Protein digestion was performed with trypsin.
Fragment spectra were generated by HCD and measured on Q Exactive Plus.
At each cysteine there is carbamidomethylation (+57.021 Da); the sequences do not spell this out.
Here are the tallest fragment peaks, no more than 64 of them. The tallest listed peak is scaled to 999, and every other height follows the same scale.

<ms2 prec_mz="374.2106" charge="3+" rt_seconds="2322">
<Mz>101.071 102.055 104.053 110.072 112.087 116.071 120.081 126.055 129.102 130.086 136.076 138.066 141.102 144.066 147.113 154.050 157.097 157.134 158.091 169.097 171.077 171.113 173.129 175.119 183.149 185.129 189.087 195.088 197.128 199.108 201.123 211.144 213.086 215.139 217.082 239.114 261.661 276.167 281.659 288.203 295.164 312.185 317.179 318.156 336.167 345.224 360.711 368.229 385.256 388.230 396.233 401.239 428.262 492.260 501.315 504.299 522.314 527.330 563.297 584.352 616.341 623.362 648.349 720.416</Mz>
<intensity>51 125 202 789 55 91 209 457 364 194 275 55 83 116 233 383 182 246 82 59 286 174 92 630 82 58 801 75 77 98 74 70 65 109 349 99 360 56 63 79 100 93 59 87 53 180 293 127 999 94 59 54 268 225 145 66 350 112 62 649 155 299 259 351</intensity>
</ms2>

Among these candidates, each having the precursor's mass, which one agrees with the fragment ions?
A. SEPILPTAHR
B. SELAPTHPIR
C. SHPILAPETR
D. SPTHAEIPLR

The answer is B. Matched b and y ions by option: 2 for A, 11 for B, 2 for C and 3 for D.

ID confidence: 90%
Peak assignments: 385.256 -> y3, 189.087 -> a2, 110.072 -> Imm-H, 175.119 -> y1, 261.661 -> y4(2+), 720.416 -> y6, 522.314 -> y4, 217.082 -> b2, 623.362 -> y5, 360.711 -> y6(2+), 157.134 -> int(LA-28), 171.113 -> int(PT-28), 368.229 -> y3-17, 102.055 -> Imm-E, 239.114 -> int(TH), 199.108 -> int(PT), 312.185 -> y5(2+), 318.156 -> int(PTH-18), 141.102 -> int(AP-28), 158.091 -> y1-17, 183.149 -> int(PI-28), 288.203 -> y2, 211.144 -> int(PI), 169.097 -> int(AP), 396.233 -> y7(2+), 185.129 -> int(LA), 112.087 -> Imm-R-17, 336.167 -> int(PTH)